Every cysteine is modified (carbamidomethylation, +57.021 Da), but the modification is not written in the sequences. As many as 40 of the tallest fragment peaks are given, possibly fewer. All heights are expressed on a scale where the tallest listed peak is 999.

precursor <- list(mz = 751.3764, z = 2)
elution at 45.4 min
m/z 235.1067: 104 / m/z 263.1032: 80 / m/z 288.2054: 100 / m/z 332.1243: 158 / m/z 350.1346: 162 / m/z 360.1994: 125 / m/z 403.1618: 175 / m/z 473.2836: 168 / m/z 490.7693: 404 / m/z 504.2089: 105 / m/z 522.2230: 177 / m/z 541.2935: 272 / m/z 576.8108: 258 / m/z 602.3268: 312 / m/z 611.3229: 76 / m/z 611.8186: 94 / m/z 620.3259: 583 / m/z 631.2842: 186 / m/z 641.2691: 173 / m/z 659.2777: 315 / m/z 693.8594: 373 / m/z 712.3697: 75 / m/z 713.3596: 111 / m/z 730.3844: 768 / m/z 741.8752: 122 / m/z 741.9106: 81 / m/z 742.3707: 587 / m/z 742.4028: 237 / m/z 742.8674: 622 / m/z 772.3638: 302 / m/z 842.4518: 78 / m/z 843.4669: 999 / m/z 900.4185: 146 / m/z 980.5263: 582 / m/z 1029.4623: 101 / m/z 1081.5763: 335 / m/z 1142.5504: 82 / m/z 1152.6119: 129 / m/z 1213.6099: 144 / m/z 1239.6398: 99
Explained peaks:
y3	360.1994
y4	473.2836
y5	602.3268
y6	730.3844
y7	843.4669
y8	980.5263
y8++	490.7693
y9	1081.5763
y9++	541.2935
y10	1152.6119
y10++	576.8108
y11	1239.6398
y11++	620.3259
y12++	693.8594
b2	263.1032
b3	350.1346
b5	522.2230
b6	659.2777
b7	772.3638
b8	900.4185
b9	1029.4623
b10	1142.5504
y6-H2O	712.3697
y6-NH3	713.3596
y11-H2O++	611.3229
y11-NH3++	611.8186
b3-H2O	332.1243
b4-H2O	403.1618
b5-H2O	504.2089
b6-H2O	641.2691
a2	235.1067
a6	631.2842
parent-H2O++	742.3707
parent-NH3++	742.8674
Putative peptide: DFSATHLQELANR 99%
Modified residues: none
Formula: C64H100N20O22
Monoisotopic mass: 1500.7321 Da
Error: +4.1 ppm
Intensity explained: 92%
Cleavages seen: 10 of 12
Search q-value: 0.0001
Measured neutral mass: 1500.738 Da
Residues whose order the peaks leave open: A11-R13

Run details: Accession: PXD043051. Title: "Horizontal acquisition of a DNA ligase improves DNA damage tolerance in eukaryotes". Species of origin: Adineta vaga. Peptides were generated by digestion with trypsin. Acquisition instrument: timsTOF Pro.